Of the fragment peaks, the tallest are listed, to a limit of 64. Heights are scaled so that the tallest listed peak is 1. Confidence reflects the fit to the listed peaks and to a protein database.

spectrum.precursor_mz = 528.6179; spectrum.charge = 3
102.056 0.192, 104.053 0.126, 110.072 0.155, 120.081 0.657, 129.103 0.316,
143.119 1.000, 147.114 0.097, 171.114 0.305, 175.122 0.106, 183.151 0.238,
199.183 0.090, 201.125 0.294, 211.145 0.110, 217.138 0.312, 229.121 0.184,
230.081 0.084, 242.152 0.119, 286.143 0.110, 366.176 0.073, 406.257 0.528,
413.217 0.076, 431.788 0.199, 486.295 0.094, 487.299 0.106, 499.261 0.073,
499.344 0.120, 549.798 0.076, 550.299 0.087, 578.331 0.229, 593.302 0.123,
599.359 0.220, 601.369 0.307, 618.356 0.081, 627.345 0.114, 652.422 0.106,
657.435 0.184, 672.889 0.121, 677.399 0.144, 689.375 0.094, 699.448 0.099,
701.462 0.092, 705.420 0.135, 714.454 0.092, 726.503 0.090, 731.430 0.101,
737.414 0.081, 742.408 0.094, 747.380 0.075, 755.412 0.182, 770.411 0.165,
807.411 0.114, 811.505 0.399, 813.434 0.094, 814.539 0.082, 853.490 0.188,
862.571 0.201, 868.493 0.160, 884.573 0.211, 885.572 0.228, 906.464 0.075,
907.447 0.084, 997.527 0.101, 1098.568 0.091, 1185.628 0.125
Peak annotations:
y1 +K	147.114
y3 +EH	413.217
y5 +TL	627.345
y6 +Q	755.412
y7 +I	868.493
y8 +E	997.527
y8^2	499.261
y9 +T	1098.568
y9^2	549.798
y10 +S	1185.628
y10^2	593.302
b2 +GI	171.114
b3 +D	286.143
y1-18	129.103
a2	143.119
imm E	102.056
imm H	110.072
y9^2 13C	550.299
Candidate: GIDLSTEIQTLEHK
Confidence in the match: 99%
Lower-ranked matches: none in contention
Modifications: none
Monoisotopic mass: 1582.8203 Da
Precursor mass error: +7.3 ppm
Protein's organism: Acididesulfobacillus acetoxydans
Observed mass: 1582.832 Da
Order not shown by the fragments: G1-I2, T10-L11, E12-H13

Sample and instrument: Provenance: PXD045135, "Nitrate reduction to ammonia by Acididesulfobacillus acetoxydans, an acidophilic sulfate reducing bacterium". Species of origin: Acididesulfobacillus acetoxydans. Cells sonicated, proteins reduced, alkylated, captured by protein aggregation capture, trypsin digested, C8 cleanup; nanoLC EASY-nLC1000 C18 50 min gradient, Orbitrap Exploris 480 DDA, MaxQuant LFQ. Sample details: strain: DSM 29876; material: cells; medium: anoxic basal medium with glycerol and yeast extract; time: mid-exponential phase; treatment: nitrate as electron acceptor (20 mM nitrate). Digestion of the proteins employed trypsin. The instrument in this experiment was Orbitrap Exploris 480; ions were fragmented by HCD.